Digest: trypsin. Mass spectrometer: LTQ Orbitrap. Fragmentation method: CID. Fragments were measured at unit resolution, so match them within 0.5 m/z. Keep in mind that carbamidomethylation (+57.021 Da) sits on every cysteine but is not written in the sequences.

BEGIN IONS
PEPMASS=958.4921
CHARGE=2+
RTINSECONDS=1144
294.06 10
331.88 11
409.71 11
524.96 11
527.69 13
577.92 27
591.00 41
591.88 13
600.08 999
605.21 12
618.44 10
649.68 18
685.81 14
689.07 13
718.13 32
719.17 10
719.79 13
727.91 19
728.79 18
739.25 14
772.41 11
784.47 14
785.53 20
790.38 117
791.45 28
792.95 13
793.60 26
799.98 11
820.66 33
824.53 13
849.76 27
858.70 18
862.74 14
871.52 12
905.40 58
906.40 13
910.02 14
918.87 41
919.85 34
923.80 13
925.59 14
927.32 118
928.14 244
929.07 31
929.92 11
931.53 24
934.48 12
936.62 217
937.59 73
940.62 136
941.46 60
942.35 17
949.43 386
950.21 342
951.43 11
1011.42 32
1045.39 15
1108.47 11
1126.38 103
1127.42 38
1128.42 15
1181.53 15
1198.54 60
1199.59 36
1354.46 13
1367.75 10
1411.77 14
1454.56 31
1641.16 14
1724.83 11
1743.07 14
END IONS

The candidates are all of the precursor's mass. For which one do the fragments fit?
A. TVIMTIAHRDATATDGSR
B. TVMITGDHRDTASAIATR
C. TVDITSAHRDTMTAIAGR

Option B. Matching b and y ions: 5 for A, 19 for B and 4 for C.

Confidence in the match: confident, 99%
Fragment ions: y11 2+ at 600.08, b7 at 718.13, b7 isotope at 719.17, b15 2+ at 785.53, y8 at 790.38, y8 isotope at 791.45, y9 at 905.40, y9 isotope at 906.40, precursor-H2O 2+ at 949.43, b9 at 1011.42, b10 at 1126.38, b10 isotope at 1127.42, y11 at 1198.54, y14-NH3 at 1454.56